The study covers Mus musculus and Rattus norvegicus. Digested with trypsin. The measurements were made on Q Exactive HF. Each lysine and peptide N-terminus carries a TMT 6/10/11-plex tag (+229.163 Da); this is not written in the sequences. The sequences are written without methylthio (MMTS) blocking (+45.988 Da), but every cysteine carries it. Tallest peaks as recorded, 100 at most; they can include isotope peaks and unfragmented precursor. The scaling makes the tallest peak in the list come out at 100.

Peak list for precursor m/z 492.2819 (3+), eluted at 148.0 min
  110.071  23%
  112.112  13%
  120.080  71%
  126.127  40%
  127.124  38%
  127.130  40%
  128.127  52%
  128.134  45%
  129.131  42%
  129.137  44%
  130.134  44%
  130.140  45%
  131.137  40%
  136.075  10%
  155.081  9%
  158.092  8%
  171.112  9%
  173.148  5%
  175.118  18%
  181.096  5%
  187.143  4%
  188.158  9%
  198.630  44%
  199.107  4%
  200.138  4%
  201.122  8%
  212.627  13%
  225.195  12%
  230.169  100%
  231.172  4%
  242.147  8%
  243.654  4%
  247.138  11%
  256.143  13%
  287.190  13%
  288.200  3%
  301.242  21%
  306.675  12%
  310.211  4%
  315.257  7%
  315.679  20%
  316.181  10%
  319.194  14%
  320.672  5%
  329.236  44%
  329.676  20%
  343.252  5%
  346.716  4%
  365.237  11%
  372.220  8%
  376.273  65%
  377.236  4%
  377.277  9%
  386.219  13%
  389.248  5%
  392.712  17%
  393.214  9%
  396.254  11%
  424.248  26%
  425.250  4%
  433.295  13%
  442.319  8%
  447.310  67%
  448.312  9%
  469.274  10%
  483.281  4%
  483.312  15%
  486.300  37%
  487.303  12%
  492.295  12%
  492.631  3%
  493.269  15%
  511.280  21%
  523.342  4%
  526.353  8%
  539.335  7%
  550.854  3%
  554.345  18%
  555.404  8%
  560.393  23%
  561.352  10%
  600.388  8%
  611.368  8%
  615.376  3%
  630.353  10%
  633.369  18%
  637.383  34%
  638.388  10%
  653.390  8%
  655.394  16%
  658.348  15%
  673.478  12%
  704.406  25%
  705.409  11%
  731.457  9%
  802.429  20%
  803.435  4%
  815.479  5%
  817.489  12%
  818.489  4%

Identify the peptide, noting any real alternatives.
GHSFLAFPTLR - high, 99%

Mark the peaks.
- 110.071: immonium H
- 120.080: immonium F
- 126.127: reporter ion
- 127.124: reporter ion
- 127.130: reporter ion
- 128.127: reporter ion
- 128.134: reporter ion
- 129.131: reporter ion
- 129.137: reporter ion
- 130.134: reporter ion
- 130.140: reporter ion
- 131.137: reporter ion
- 158.092: y1-NH3
- 175.118: y1
- 212.627: b2(2+)
- 230.169: whole tag
- 231.172: whole tag+i
- 243.654: y4(2+)
- 247.138: b3-H2O(2+)
- 256.143: b3(2+)
- 287.190: b1
- 288.200: y2
- 320.672: b4-H2O(2+)
- 329.676: b4(2+)
- 372.220: y3-NH3
- 386.219: b5(2+)
- 389.248: y3
- 396.254: a2
- 424.248: b2
- 425.250: b2+i
- 469.274: y4-NH3
- 483.281: a3
- 486.300: y4
- 487.303: y4+i
- 511.280: b3
- 630.353: a4
- 633.369: y5
- 658.348: b4
- 704.406: y6
- 705.409: y6+i
- 817.489: y7
- 818.489: y7+i